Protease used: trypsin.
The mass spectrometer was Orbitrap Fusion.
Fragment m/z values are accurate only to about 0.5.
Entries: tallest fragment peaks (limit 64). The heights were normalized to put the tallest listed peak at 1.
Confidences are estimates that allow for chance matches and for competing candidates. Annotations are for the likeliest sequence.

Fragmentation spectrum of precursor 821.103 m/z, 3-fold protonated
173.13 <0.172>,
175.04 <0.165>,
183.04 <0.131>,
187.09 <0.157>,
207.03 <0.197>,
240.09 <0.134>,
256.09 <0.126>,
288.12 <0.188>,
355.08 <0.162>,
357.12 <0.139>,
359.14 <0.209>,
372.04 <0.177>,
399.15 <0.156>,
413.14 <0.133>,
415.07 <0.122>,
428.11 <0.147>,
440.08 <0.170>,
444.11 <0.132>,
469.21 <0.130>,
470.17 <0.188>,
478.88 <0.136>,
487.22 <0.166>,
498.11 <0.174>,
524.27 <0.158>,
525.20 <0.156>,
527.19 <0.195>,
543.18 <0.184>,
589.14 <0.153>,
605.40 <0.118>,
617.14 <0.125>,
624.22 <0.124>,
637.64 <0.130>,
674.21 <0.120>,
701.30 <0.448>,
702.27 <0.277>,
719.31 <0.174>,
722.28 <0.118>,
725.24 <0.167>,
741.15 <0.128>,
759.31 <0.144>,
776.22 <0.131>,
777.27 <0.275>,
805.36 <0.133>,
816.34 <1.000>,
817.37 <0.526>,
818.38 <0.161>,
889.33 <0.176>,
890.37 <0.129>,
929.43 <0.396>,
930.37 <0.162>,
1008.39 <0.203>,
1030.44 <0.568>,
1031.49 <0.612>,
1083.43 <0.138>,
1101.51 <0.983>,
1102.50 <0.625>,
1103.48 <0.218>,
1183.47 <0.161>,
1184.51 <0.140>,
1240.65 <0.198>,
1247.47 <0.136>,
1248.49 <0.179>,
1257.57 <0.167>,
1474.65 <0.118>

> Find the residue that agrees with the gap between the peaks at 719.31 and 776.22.
Between the peaks lies a gap of 56.91, matching glycine (G), for which the residue mass is 57.02.

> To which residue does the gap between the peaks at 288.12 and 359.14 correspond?
The residue mass of alanine (A) is 71.04, which matches the gap of 71.02.

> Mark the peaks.
175.04 y1 +R | 288.12 y2 +L | 359.14 y3 +A | 487.22 y4 +Q | 701.30 y6 +TL | 816.34 y7 +D | 929.43 y8 +I | 1030.44 y9 +T | 1101.51 y10 +A | 1257.57 y12 +GV | 719.31 b6 | 776.22 b7 +G | 889.33 b8 +L | 469.21 y4-H2O | 470.17 y4-NH3 | 589.14 b5-NH3 | 759.31 b7-NH3 | 207.03 a2 | 817.37 y7 isotope | 890.37 b8 isotope | 930.37 y8 isotope | 1102.50 y10 isotope

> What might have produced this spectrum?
{"SFQQDLGLVDTGVATIDTLQALR": 0.99}

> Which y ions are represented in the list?
y1, y2, y3, y4, y6, y7, y8, y9, y10 and y12.

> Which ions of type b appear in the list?
b6, b7 and b8.

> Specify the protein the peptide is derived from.
Peptidoglycan-binding domain 1 (Tery_1959, Q113W2), residues 397 to 419.

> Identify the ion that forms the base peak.
m/z 816.34 = y7; the last 7 residues (DTLQALR), charge 1+.